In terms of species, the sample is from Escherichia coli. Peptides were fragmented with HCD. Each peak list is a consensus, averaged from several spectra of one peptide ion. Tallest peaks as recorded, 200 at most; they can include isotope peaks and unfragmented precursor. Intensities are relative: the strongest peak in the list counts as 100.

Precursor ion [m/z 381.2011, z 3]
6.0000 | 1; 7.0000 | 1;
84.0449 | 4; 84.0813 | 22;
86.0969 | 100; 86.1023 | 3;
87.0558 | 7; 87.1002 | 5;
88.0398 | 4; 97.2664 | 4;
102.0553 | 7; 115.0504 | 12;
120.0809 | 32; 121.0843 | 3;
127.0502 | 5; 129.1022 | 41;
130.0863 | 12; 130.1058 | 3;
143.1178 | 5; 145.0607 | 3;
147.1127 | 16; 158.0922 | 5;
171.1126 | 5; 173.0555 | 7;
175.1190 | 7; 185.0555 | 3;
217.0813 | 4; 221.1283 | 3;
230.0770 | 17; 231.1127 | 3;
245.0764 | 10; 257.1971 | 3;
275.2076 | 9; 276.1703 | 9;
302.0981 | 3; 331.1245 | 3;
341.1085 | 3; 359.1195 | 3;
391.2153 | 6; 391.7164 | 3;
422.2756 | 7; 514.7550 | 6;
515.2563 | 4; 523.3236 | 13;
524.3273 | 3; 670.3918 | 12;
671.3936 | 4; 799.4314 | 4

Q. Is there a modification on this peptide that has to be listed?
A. None.

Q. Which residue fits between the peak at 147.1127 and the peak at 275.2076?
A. A gap of 128.0949 fits lysine (K), residue mass 128.0950.

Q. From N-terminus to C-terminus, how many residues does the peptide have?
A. It contains 10 residues.

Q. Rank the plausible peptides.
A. LGGDEFTFKK (confidence 99%)

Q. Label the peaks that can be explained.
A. 84.0449 is imm. E-H2O; 84.0813 is imm. K-NH3; 86.0969 is imm. L/I; 87.0558 is internal-GG-CO; 87.1002 is imm. L/I isotope; 88.0398 is imm. D; 102.0553 is imm. E; 115.0504 is internal-GG; 120.0809 is imm. F; 121.0843 is imm. F isotope; 129.1022 is y1-H2O; 130.0863 is y1-NH3; 130.1058 is y1-H2O isotope; 143.1178 is a2; 145.0607 is internal-GD-CO; 147.1127 is y1; 171.1126 is b2; 173.0555 is internal-GD; 217.0813 is internal-DE-CO; 230.0770 is internal-GGD; 245.0764 is internal-DE; 257.1971 is y2-H2O; 275.2076 is y2; 276.1703 is internal-FK; 302.0981 is internal-GDE; 359.1195 is internal-GGDE; 391.2153 is y6-H2O^2; 391.7164 is y6-H2O^2 isotope; 422.2756 is y3; 514.7550 is y9^2; 515.2563 is y9^2 isotope; 523.3236 is y4; 524.3273 is y4 isotope; 670.3918 is y5; 671.3936 is y5 isotope; 799.4314 is y6

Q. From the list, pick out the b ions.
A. b2.

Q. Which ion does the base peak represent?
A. At m/z 86.0969 the ion is imm. L/I, which denotes the immonium ion of leucine or isoleucine.

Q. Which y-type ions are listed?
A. y1, y2, y3, y4, y5, y6 and y9.